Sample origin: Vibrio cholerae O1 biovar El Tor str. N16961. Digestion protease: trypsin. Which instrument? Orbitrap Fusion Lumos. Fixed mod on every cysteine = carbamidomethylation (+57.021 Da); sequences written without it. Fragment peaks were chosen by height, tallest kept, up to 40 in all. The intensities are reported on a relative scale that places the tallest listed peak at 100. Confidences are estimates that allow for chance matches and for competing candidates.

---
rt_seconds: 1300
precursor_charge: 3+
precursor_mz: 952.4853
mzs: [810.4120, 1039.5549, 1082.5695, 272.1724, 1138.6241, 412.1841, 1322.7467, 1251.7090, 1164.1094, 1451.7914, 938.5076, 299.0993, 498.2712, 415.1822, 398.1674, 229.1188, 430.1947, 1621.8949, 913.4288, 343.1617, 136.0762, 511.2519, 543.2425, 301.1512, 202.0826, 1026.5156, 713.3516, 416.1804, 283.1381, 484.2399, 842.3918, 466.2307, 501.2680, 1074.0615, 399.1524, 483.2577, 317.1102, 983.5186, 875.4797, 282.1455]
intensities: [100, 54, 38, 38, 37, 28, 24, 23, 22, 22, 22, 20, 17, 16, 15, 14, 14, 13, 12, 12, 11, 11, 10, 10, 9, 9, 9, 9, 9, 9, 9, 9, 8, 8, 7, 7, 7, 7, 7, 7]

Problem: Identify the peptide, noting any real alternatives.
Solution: LDNSVYPTTDQGLEALVTKPTNPEPR
Confidence in the match: almost certain
Competing matches: none found

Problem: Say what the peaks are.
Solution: y7 810.4120; y9 1039.5549; y20^2 1082.5695; y2 272.1724; y10 1138.6241; b4-H2O 412.1841; y12 1322.7467; y11 1251.7090; y21^2 1164.1094; y13 1451.7914; y8 938.5076; internal DNS-H2O 299.0993; y4 498.2712; internal PTTD 415.1822; b2 229.1188; b4 430.1947; y15 1621.8949; b3 343.1617; Y immonium 136.0762; b5-H2O 511.2519; internal PTTDQ 543.2425; internal NSV 301.1512; internal NS 202.0826; internal DNSV 416.1804; y20-NH3^2 1074.0615; internal DNS 317.1102; y18^2 983.5186; y16^2 875.4797

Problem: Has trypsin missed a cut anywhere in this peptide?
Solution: Missed cleavages: none.

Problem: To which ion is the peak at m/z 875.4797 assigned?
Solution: Ion: y16^2. m/z: 875.4797. Corresponds to the last 16 residues (QGLEALVTKPTNPEPR), charge 2+.

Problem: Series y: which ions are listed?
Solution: y2, y4, y7, y8, y9, y10, y11, y12, y13, y15, y16, y18, y20 and y21.

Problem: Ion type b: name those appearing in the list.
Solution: b2, b3 and b4.